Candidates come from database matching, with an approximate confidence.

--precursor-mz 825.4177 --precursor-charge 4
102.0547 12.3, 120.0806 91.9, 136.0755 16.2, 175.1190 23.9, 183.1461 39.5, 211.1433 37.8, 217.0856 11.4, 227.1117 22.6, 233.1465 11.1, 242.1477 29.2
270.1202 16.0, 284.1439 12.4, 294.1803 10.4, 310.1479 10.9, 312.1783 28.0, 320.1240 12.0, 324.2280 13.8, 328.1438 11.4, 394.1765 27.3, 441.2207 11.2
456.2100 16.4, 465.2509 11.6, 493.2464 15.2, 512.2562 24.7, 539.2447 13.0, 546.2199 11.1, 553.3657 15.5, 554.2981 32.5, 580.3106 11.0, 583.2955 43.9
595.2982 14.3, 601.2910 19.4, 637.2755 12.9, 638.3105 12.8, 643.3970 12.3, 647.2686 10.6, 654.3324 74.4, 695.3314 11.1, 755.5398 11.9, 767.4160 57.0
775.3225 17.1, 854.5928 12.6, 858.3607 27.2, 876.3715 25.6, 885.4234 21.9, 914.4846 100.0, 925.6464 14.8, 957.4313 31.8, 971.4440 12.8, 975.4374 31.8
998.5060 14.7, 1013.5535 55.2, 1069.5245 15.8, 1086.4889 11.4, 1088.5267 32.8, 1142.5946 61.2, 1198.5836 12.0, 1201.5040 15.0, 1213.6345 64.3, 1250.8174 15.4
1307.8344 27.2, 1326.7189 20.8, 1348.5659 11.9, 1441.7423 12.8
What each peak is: y1 175.1190 | y2 312.1783 | y3 441.2207 | y4 512.2562 | y5 583.2955 | y6 654.3324 | y7 767.4160 | y8 914.4846 | y9 1013.5535 | y10 1142.5946 | y11 1213.6345 | y12 1326.7189 | y13 1441.7423 | b3 320.1240 | b5 546.2199 | b6 647.2686 | b7 775.3225 | b8 876.3715 | b9 975.4374 | b10 1088.5267 | y16-NH3^2 885.4234 | b8-H2O 858.3607 | b9-H2O 957.4313 | internal LP 211.1433 | internal LPL 324.2280 | internal PETQ 456.2100 | imm(E) 102.0547 | imm(F) 120.0806
Possible identities:
1. FGDPETQTVLPLLTEDTDLAEVFLAAAEHR (firm, 99%)
Elemental formula: C147H228N36O50; Error: +0.4 ppm; Explained intensity: 63%; Neutral mass: 3297.642 Da

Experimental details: Enzyme: trypsin.